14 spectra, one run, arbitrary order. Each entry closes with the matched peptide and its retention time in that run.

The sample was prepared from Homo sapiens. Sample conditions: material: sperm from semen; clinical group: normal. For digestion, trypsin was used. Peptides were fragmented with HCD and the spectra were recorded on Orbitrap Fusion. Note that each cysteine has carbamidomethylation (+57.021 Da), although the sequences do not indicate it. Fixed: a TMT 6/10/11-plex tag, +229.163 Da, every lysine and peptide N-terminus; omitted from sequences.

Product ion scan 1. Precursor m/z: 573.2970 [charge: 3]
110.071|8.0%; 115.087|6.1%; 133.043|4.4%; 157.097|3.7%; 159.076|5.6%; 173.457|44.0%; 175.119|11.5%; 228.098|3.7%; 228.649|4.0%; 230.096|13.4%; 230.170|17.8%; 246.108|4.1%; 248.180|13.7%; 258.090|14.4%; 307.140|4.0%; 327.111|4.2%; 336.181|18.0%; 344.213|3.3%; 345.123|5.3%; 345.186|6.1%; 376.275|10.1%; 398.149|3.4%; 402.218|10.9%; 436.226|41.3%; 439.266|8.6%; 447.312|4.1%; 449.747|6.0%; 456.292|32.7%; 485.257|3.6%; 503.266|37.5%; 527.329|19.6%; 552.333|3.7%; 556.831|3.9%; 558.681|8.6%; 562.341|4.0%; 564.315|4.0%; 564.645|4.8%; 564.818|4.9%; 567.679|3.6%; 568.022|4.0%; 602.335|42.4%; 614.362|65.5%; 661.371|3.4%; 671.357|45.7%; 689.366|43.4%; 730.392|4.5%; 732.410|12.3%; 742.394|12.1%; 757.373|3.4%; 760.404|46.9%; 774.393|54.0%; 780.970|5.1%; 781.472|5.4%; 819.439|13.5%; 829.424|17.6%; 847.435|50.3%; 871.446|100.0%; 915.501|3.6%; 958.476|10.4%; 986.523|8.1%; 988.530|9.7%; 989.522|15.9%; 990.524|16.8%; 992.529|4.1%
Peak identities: {"175.119": "y1 +R", "456.292": "y4 +PLA", "228.649": "y4^2", "527.329": "y5 +A", "614.362": "y6 +S", "774.393": "y7 +C", "871.446": "y8 +P", "436.226": "y8^2", "958.476": "y9 +S", "402.218": "b2 +GD", "503.266": "b3 +T", "602.335": "b4 +V", "689.366": "b5 +S", "760.404": "b6 +A", "847.435": "b7 +S", "439.266": "y4-NH3", "757.373": "y7-NH3", "485.257": "b3-H2O", "671.357": "b5-H2O", "742.394": "b6-H2O", "829.424": "b7-H2O", "661.371": "a5", "732.410": "a6", "819.439": "a7", "159.076": "SA internal", "228.098": "SAS-H2O internal", "230.096": "PC-CO internal", "246.108": "SAS internal", "258.090": "PC internal", "327.111": "SPC-H2O internal", "345.123": "SPC internal", "133.043": "immonium C(cam)", "230.170": "whole tag"}
Shortlist: {"GDTVSASPCSAPLAR": "near certain"}
Eluted at 17.1 min

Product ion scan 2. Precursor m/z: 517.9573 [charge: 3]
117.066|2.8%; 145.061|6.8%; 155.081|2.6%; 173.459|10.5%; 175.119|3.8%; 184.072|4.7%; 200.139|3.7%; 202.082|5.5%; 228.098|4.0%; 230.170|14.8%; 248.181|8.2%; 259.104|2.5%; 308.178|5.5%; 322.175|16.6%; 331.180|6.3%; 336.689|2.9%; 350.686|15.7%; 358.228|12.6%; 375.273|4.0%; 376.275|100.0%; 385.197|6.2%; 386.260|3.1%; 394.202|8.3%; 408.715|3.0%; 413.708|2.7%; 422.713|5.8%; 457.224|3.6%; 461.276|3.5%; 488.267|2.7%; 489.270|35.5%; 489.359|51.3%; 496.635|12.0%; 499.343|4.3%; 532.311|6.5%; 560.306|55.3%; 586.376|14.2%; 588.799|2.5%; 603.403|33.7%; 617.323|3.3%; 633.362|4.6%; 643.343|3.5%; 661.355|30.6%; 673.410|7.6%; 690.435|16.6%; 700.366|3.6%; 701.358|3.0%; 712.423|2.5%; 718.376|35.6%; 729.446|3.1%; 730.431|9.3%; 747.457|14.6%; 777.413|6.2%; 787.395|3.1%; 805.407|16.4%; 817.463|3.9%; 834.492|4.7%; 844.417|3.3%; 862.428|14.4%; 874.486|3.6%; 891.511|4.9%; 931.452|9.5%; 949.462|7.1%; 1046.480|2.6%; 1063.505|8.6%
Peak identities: {"376.275": "y1 +K", "489.359": "y2 +L", "603.403": "y3 +N", "690.435": "y4 +S", "747.457": "y5 +G", "834.492": "y6 +S", "891.511": "y7 +G", "358.228": "b2 +GA", "489.270": "b3 +M", "560.306": "b4 +A", "661.355": "b5 +T", "718.376": "b6 +G", "805.407": "b7 +S", "862.428": "b8 +G", "949.462": "b9 +S", "1063.505": "b10 +N", "586.376": "y3-NH3", "673.410": "y4-NH3", "729.446": "y5-H2O", "730.431": "y5-NH3", "817.463": "y6-NH3", "874.486": "y7-NH3", "488.267": "y8-NH3^2", "643.343": "b5-H2O", "700.366": "b6-H2O", "787.395": "b7-H2O", "844.417": "b8-H2O", "931.452": "b9-H2O", "1046.480": "b10-NH3", "461.276": "a3", "532.311": "a4", "633.362": "a5", "777.413": "a7", "117.066": "GS-CO internal", "145.061": "GS internal", "184.072": "SN-H2O internal", "202.082": "SN internal", "259.104": "GSN internal", "230.170": "whole tag"}
Shortlist: {"GAMATGSGSNLK": "near certain"}
Eluted at 16.7 min

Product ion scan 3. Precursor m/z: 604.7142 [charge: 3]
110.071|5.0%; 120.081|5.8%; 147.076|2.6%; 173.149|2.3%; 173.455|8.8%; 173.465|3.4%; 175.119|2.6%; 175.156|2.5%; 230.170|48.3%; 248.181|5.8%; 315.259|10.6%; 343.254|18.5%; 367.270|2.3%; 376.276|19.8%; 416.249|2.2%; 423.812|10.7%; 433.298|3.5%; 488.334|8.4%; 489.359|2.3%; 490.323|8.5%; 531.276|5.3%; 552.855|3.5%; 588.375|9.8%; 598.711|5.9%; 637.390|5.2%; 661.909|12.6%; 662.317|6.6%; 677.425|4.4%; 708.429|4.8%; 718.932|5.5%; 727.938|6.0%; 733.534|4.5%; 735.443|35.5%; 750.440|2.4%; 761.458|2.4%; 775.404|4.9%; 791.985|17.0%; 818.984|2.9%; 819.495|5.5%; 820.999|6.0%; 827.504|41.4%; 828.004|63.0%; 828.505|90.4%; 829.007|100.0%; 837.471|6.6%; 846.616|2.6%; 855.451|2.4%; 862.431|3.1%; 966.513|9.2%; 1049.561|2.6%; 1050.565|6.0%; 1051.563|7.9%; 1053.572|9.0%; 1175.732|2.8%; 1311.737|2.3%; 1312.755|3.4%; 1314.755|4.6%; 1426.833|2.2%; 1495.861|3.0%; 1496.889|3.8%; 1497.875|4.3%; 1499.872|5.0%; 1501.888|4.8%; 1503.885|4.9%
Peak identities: {"376.276": "y1 +K", "733.534": "y2 +K", "367.270": "y2^2", "846.616": "y3 +I", "423.812": "y3^2", "488.334": "y4^2 +E", "552.855": "y5^2 +E", "1175.732": "y6 +A", "588.375": "y6^2", "661.909": "y7^2 +F", "735.443": "y8^2 +F", "343.254": "b1 +I", "490.323": "b2 +F", "637.390": "b3 +F", "708.429": "b4 +A", "837.471": "b5 +E", "966.513": "b6 +E", "718.932": "b8^2 +IK", "315.259": "a1", "598.711": "precursor-H2O^3", "120.081": "immonium F", "230.170": "whole tag"}
Shortlist: {"IFFAEEIKK": "near certain"}
Eluted at 29.1 min

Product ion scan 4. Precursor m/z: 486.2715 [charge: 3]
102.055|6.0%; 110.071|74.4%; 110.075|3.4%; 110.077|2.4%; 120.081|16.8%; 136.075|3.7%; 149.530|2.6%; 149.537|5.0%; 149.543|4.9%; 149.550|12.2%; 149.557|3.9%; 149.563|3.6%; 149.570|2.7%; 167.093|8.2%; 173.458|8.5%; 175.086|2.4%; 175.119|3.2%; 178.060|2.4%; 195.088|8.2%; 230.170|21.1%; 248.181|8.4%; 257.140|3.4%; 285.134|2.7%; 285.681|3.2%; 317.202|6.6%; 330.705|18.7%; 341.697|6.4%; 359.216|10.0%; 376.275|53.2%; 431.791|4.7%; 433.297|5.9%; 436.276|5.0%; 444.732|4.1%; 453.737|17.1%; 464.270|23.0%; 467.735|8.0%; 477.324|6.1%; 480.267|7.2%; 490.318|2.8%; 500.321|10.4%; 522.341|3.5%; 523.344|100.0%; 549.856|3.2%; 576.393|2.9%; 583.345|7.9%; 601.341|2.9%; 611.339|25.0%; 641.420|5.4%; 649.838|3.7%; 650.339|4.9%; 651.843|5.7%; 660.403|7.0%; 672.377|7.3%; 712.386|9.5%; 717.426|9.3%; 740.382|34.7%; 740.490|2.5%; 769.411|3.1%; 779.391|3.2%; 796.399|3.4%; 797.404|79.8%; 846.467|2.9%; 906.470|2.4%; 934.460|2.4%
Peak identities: {"376.275": "y1 +K", "523.344": "y2 +F", "660.403": "y3 +H", "330.705": "y3^2", "717.426": "y4 +G", "359.216": "y4^2", "846.467": "y5 +E", "317.202": "b1 +S", "464.270": "b2 +F", "611.339": "b3 +F", "740.382": "b4 +E", "797.404": "b5 +G", "934.460": "b6 +H", "467.735": "b6^2", "779.391": "b5-H2O", "436.276": "a2", "583.345": "a3", "712.386": "a4", "769.411": "a5", "906.470": "a6", "480.267": "precursor-H2O^3", "167.093": "GH-CO internal", "195.088": "GH internal", "257.140": "HF-CO internal", "285.134": "HF internal", "102.055": "immonium E", "110.071": "immonium H", "120.081": "immonium F", "230.170": "whole tag"}
Shortlist: {"SFFEGHFK": "near certain"}
Eluted at 24.1 min

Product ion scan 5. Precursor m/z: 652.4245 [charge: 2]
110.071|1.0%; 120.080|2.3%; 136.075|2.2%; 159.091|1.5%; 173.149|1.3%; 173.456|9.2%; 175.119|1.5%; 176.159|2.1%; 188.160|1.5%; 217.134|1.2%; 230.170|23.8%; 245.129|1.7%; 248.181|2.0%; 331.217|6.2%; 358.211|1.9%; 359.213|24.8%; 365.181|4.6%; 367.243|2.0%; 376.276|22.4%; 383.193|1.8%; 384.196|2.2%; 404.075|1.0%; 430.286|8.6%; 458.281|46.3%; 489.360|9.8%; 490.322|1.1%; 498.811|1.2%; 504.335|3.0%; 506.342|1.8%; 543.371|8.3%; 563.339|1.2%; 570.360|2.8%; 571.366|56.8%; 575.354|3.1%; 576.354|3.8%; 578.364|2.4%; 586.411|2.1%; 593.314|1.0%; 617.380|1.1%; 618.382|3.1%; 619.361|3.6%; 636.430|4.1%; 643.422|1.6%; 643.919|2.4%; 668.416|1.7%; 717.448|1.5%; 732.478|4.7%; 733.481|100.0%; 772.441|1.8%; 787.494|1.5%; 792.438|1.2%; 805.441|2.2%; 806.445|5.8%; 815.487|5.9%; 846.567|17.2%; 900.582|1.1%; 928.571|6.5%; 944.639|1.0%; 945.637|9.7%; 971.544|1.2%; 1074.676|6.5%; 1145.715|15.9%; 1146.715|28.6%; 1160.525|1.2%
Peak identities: {"376.276": "y1 +K", "489.360": "y2 +L", "636.430": "y3 +F", "733.481": "y4 +P", "367.243": "y4^2", "846.567": "y5 +I", "945.637": "y6 +V", "359.213": "b1 +E", "458.281": "b2 +V", "571.366": "b3 +I", "668.416": "b4 +P", "815.487": "b5 +F", "928.571": "b6 +L", "331.217": "a1", "430.286": "a2", "543.371": "a3", "787.494": "a5", "900.582": "a6", "643.422": "precursor-H2O^2", "217.134": "PF-CO internal", "245.129": "PF internal", "358.211": "IPF internal", "120.080": "immonium F", "230.170": "whole tag", "643.919": "precursor-H2O^2 13C"}
Shortlist: {"EVIPFLK": "near certain"}
Eluted at 31.4 min

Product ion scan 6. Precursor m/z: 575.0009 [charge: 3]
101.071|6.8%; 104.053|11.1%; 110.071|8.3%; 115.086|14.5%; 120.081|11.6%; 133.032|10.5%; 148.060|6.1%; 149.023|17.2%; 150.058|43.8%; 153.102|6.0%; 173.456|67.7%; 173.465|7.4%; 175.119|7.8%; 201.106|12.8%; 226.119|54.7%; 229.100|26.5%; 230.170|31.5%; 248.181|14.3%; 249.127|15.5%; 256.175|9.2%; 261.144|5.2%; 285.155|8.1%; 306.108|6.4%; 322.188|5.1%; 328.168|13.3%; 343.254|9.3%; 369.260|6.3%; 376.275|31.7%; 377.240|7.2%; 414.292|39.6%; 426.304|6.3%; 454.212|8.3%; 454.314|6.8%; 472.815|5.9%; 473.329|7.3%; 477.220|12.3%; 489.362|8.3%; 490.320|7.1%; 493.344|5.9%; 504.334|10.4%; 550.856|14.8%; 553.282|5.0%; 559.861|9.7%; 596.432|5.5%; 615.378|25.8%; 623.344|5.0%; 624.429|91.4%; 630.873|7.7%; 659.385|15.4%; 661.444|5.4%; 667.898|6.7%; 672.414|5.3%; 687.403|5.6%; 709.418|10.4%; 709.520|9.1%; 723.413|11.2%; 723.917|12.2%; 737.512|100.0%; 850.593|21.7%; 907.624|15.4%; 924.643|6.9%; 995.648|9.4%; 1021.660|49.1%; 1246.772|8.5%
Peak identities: {"150.058": "y1 +M", "249.127": "y2 +V", "477.220": "y4 +PM", "343.254": "b1 +L", "414.292": "b2 +A", "624.429": "b4 +PL", "737.512": "b5 +L", "850.593": "b6 +L", "907.624": "b7 +G", "1021.660": "b8 +N", "1246.772": "b10 +PQ", "596.432": "a4", "709.520": "a5", "285.155": "LGN internal", "328.168": "PMV internal", "454.212": "PQPM internal", "553.282": "PQPMV internal", "101.071": "immonium Q", "104.053": "immonium M", "230.170": "whole tag"}
Shortlist: {"LAPLLLGNPQPMVM": "near certain"}
Eluted at 37.3 min

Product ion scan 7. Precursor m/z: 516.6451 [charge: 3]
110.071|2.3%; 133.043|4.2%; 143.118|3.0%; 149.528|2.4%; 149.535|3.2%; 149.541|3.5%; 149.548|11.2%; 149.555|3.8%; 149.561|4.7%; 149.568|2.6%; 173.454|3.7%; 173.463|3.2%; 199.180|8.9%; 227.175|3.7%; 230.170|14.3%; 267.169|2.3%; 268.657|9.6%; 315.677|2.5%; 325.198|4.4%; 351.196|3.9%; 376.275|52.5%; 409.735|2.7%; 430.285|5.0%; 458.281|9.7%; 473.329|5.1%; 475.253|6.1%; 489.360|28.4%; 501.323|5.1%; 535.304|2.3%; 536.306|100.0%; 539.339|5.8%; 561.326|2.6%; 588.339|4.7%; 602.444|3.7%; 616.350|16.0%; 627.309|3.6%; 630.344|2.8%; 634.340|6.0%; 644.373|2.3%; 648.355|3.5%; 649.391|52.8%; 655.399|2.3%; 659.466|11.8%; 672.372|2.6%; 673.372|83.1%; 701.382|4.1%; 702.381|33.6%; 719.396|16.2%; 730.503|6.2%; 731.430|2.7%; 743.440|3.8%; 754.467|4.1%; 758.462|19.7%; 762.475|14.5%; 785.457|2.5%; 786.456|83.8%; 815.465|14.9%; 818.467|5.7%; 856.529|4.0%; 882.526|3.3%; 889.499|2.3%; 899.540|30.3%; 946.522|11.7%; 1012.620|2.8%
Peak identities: {"376.275": "y1 +K", "536.306": "y2 +C", "268.657": "y2^2", "649.391": "y3 +L", "325.198": "y3^2", "762.475": "y4 +L", "430.285": "b2 +SL", "501.323": "b3 +A", "616.350": "b4 +D", "673.372": "b5 +G", "786.456": "b6 +I", "899.540": "b7 +L", "1012.620": "b8 +L", "458.281": "y6-NH3^2", "473.329": "a3", "758.462": "a6", "199.180": "IL-CO internal", "227.175": "IL internal", "133.043": "immonium C(cam)", "230.170": "whole tag"}
Shortlist: {"SLADGILLCK": "near certain"}
Eluted at 29.7 min

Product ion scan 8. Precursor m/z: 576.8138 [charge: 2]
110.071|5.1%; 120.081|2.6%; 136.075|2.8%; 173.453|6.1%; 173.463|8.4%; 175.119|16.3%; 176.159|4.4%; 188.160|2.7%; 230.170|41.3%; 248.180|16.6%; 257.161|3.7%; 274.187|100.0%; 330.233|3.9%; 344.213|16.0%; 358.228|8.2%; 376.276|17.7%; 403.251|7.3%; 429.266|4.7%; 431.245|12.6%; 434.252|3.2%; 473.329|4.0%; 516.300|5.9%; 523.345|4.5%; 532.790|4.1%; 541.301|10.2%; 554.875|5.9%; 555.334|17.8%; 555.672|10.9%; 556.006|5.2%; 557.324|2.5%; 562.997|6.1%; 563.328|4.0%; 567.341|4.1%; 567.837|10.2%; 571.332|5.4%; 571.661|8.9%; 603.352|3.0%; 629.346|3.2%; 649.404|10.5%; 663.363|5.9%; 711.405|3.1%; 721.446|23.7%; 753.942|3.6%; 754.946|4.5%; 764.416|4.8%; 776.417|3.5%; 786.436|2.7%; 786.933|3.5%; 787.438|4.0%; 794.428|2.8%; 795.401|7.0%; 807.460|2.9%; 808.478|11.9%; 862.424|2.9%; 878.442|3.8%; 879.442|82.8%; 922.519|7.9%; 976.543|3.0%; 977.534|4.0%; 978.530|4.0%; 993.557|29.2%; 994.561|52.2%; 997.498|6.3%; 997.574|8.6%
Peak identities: {"175.119": "y1 +R", "274.187": "y2 +V", "795.401": "y7", "358.228": "b1 +Q", "429.266": "b2 +A", "516.300": "b3 +S", "663.363": "b4 +F", "764.416": "b5 +T", "879.442": "b6 +D", "257.161": "y2-NH3", "330.233": "a1", "120.081": "immonium F", "230.170": "whole tag"}
Shortlist: {"QASFTDVR": "near certain"}
Eluted at 17.2 min

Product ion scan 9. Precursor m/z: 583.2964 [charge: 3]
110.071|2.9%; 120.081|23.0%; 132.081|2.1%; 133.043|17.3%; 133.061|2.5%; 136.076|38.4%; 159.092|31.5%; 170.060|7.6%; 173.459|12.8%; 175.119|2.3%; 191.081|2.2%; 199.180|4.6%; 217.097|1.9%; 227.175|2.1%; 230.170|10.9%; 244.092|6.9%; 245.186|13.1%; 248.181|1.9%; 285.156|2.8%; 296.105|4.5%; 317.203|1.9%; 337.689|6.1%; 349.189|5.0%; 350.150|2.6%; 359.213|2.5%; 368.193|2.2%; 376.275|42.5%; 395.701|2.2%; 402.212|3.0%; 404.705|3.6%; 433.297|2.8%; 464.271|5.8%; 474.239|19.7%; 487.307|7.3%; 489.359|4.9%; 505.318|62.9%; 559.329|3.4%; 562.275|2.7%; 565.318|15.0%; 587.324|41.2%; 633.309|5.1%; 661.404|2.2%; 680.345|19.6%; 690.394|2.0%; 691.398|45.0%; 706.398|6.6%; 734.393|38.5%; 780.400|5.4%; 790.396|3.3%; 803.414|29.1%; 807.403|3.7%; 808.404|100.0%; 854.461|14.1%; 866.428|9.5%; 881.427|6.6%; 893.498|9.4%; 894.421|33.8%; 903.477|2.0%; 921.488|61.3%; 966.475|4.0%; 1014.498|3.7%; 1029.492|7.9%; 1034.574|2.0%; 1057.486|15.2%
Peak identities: {"376.275": "y1 +K", "505.318": "y2 +E", "691.398": "y3 +W", "854.461": "y4 +Y", "1014.498": "y5 +C", "359.213": "b1 +E", "474.239": "b2 +D", "587.324": "b3 +L", "734.393": "b4 +F", "894.421": "b5 +C", "1057.486": "b6 +Y", "487.307": "y2-H2O", "337.689": "y3-NH3^2", "559.329": "a3", "706.398": "a4", "866.428": "a5", "1029.492": "a6", "350.150": "YW internal", "120.081": "immonium F", "133.043": "immonium C(cam)", "136.076": "immonium Y", "159.092": "immonium W", "230.170": "whole tag"}
Shortlist: {"EDLFCYWEK": "near certain"}
Eluted at 33.1 min

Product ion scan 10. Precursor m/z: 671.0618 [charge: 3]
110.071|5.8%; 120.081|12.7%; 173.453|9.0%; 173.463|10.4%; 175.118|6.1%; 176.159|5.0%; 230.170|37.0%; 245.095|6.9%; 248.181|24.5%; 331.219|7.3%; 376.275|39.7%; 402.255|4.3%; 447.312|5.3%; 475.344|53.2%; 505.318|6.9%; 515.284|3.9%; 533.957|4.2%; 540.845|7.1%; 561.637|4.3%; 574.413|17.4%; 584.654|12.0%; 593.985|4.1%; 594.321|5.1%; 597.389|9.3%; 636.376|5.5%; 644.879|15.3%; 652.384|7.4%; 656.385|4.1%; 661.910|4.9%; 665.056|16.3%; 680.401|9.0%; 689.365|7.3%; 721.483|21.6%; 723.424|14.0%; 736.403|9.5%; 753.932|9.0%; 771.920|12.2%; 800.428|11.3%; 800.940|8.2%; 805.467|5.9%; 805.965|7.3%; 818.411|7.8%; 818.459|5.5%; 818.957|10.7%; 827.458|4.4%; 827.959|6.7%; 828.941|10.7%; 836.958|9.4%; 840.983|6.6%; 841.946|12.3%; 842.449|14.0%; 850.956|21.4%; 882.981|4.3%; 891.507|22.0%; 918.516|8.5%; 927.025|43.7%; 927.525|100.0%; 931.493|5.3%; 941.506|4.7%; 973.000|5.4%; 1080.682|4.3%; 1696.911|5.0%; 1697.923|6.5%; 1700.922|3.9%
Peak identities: {"376.275": "y1 +K", "505.318": "y2 +E", "652.384": "y3 +F", "723.424": "y4 +A", "1080.682": "y5 +K", "540.845": "y5^2", "597.389": "y6^2 +I", "661.910": "y7^2 +E", "805.467": "y10^2 +SAE", "840.983": "y11^2 +A", "331.219": "b1 +T", "402.255": "b2 +A", "689.365": "b5 +SAE", "818.411": "b6 +E", "931.493": "b7 +I", "644.879": "b8^2 +K", "680.401": "b9^2 +A", "753.932": "b10^2 +F", "818.459": "b11^2 +E", "665.056": "precursor-H2O^3", "120.081": "immonium F", "230.170": "whole tag", "805.965": "y10^2 13C", "818.957": "b11^2 13C"}
Shortlist: {"TASAEEIKAFEK": "near certain"}
Eluted at 23.0 min

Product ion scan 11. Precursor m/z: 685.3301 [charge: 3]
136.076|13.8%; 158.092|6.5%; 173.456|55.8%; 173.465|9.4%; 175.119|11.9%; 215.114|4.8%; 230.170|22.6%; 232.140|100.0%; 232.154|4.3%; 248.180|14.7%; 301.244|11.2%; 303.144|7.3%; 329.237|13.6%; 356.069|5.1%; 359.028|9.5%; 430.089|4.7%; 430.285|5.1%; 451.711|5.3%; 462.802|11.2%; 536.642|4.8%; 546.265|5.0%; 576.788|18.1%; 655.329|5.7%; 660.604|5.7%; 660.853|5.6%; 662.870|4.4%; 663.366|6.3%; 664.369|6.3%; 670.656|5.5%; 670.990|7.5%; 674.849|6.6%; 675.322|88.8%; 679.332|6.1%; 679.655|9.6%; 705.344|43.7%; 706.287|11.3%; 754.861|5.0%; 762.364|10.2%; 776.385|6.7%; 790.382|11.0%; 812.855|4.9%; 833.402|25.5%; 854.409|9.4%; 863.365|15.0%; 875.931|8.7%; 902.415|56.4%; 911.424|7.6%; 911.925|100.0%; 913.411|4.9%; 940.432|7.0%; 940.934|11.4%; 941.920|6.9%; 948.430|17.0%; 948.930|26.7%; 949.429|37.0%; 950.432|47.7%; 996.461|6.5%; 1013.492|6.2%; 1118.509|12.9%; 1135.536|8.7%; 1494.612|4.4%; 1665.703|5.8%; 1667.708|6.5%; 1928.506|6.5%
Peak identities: {"175.119": "y1 +R", "232.140": "y2 +G", "546.265": "y5 +AQD", "706.287": "y6 +C", "902.415": "y8 +PV", "451.711": "y8^2", "675.322": "y12^2", "812.855": "y14^2 +CD", "329.237": "b1 +V", "430.285": "b2 +T", "705.344": "b4 +CD", "762.364": "b5 +G", "833.402": "b6 +A", "996.461": "b7 +Y", "576.788": "b8^2 +R", "674.849": "b10^2 +PV", "754.861": "b11^2 +C", "790.382": "b12^2 +A", "854.409": "b13^2 +Q", "911.925": "b14^2 +D", "940.432": "b15^2 +G", "158.092": "y1-NH3", "215.114": "y2-NH3", "1135.536": "b8-NH3", "301.244": "a1", "679.332": "precursor-H2O^3", "679.655": "precursor-NH3^3", "136.076": "immonium Y", "230.170": "whole tag", "940.934": "b15^2 13C"}
Shortlist: {"VTCDGAYRPVCAQDGR": "near certain"}
Eluted at 15.1 min

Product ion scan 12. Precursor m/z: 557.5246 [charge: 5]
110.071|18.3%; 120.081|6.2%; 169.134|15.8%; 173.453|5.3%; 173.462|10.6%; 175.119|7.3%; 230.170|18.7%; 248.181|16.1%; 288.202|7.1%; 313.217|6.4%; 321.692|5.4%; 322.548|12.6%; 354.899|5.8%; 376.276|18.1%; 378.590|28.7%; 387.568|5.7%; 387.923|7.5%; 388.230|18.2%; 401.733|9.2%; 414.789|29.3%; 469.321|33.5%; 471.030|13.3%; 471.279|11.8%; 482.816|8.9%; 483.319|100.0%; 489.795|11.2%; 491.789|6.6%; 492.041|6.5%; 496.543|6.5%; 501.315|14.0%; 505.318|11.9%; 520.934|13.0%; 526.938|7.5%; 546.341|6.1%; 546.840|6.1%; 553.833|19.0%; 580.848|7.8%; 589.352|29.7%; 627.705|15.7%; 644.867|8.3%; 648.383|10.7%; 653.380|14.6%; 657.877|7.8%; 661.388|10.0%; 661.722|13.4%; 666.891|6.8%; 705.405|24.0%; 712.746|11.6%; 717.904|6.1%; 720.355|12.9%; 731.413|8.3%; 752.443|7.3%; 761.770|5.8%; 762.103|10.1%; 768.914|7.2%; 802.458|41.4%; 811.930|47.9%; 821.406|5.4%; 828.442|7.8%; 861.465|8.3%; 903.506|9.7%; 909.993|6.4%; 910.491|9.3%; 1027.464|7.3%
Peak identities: {"175.119": "y1 +R", "388.230": "y3 +VN", "501.315": "y4 +I", "648.383": "y5 +F", "705.405": "y6 +G", "802.458": "y7 +P", "401.733": "y7^2", "903.506": "y8 +T", "811.930": "y12^2", "861.465": "y13^2 +V", "909.993": "y14^2 +P", "414.789": "b4^2", "483.319": "b5^2 +H", "322.548": "b5^3", "354.899": "b6^3 +P", "387.923": "b7^3 +V", "627.705": "b11^3", "661.388": "b12^3 +T", "712.746": "b14^3 +PG", "761.770": "b15^3 +F", "720.355": "SCKD internal", "110.071": "immonium H", "120.081": "immonium F", "230.170": "whole tag", "661.722": "b12^3 13C", "762.103": "b15^3 13C", "910.491": "y14^2 13C"}
Shortlist: {"ALGKHPVSCKDTPGFIVNR": "near certain"}
Eluted at 19.1 min

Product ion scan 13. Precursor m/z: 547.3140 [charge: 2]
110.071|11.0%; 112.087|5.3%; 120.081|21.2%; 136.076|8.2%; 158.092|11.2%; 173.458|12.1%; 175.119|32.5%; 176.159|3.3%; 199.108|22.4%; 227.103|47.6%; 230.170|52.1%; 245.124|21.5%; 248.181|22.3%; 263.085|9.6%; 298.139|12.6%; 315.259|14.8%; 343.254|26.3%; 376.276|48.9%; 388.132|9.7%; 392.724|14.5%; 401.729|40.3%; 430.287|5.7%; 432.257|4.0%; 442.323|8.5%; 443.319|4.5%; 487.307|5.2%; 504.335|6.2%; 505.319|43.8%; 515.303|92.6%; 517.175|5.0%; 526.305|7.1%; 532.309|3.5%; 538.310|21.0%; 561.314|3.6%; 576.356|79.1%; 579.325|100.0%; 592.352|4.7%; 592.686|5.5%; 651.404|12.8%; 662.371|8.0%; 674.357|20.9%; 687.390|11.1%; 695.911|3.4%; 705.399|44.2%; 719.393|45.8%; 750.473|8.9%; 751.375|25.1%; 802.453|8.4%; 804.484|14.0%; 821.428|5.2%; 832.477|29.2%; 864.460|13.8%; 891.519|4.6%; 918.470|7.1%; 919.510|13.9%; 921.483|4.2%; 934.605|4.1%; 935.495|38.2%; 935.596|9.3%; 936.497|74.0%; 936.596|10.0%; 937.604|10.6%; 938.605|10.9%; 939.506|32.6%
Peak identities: {"175.119": "y1 +R", "432.257": "y4 +GLS", "579.325": "y5 +F", "751.375": "y7 +GD", "343.254": "b1 +L", "515.303": "b3 +GD", "662.371": "b4 +F", "719.393": "b5 +G", "832.477": "b6 +L", "919.510": "b7 +S", "158.092": "y1-NH3", "245.124": "y2-NH3", "561.314": "y5-H2O", "315.259": "a1", "487.307": "a3", "804.484": "a6", "891.519": "a7", "538.310": "precursor-H2O^2", "112.087": "immonium R-NH3", "120.081": "immonium F", "230.170": "whole tag"}
Shortlist: {"LGDFGLSR": "near certain"}
Eluted at 25.9 min

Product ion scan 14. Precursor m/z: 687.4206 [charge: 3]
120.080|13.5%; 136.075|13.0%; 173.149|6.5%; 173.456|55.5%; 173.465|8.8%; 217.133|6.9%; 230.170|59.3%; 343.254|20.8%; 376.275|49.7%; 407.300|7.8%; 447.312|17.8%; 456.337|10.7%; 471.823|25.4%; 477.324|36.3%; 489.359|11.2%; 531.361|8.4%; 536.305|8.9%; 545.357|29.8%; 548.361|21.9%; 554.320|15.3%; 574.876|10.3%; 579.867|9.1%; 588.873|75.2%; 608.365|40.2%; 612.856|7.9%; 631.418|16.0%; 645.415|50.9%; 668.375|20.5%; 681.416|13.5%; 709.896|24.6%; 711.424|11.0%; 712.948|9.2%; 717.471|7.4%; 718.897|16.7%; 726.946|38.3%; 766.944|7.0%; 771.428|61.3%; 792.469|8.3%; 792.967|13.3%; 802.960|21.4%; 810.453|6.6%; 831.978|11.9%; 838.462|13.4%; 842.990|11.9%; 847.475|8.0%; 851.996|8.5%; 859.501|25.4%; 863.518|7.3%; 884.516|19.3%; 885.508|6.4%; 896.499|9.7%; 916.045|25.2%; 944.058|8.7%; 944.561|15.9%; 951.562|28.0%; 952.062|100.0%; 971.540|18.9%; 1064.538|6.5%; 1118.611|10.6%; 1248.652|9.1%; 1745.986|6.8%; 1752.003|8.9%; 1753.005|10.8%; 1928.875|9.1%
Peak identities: {"376.275": "y1 +K", "477.324": "y2 +T", "608.365": "y3 +M", "771.428": "y4 +Y", "884.516": "y5 +I", "971.540": "y6 +S", "1118.611": "y7 +F", "802.960": "y9^2 +KE", "859.501": "y10^2 +I", "343.254": "b1 +L", "456.337": "b2 +I", "407.300": "b3^2 +K", "471.823": "b4^2 +E", "545.357": "b5^2 +F", "588.873": "b6^2 +S", "645.415": "b7^2 +I", "726.946": "b8^2 +Y", "792.469": "b9^2 +M", "842.990": "b10^2 +T", "579.867": "b6-H2O^2", "681.416": "precursor-H2O^3", "120.080": "immonium F", "136.075": "immonium Y", "230.170": "whole tag", "792.967": "b9^2 13C"}
Shortlist: {"LIKEFSIYMTK": "near certain"}
Eluted at 33.1 min